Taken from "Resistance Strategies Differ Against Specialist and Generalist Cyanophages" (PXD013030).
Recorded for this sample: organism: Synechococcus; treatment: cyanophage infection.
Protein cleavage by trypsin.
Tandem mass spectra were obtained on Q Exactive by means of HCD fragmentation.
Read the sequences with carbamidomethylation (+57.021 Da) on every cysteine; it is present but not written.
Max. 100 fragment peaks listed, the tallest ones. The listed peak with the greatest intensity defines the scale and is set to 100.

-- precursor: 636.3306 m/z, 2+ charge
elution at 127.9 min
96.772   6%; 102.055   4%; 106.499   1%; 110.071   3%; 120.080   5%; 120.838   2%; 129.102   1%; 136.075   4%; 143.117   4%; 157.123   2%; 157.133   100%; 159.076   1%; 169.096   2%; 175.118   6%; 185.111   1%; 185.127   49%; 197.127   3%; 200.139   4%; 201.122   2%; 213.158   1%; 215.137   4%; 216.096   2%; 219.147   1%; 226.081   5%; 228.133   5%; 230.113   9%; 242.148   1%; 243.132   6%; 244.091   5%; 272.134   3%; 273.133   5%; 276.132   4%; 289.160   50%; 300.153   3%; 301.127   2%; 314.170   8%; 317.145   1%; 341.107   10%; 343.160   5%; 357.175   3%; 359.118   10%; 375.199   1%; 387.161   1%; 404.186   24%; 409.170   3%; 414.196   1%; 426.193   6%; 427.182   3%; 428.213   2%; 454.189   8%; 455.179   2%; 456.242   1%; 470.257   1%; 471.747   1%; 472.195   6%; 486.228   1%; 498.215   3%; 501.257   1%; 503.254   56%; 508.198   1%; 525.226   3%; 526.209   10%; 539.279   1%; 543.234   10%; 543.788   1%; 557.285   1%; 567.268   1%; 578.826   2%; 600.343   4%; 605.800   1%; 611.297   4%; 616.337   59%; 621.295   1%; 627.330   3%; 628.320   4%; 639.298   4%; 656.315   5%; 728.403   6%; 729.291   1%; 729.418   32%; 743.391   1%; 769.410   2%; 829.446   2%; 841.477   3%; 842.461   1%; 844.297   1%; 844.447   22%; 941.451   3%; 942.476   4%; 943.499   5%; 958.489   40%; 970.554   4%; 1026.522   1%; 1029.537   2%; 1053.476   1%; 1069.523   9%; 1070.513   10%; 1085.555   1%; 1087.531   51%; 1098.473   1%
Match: AIENDLIVDNR, probability 65%; alternatively ALENDLIVDNR, probability 35%
These differ only by I and L, which have the same mass.
Identified fragments for the first candidate:
102.055,E immonium
157.133,a2
175.118,y1
185.127,b2
213.158,internal IV
215.137,internal IE-28
216.096,internal EN-28
226.081,internal EN-18
243.132,internal IE
244.091,internal EN
272.134,y2-17
289.160,y2
314.170,b3
341.107,internal END-18
343.160,internal NDL
357.175,internal IEN
359.118,internal END
387.161,y3-17
404.186,y3
428.213,b4
456.242,internal NDLI
486.228,y4-17
503.254,y4
525.226,b5-18
526.209,b5-17
543.234,b5
616.337,y5
627.330,precursor-18^2
639.298,b6-17
656.315,b6
729.418,y6
769.410,b7
844.447,y7
958.489,y8
1069.523,y9-18
1070.513,y9-17
1087.531,y9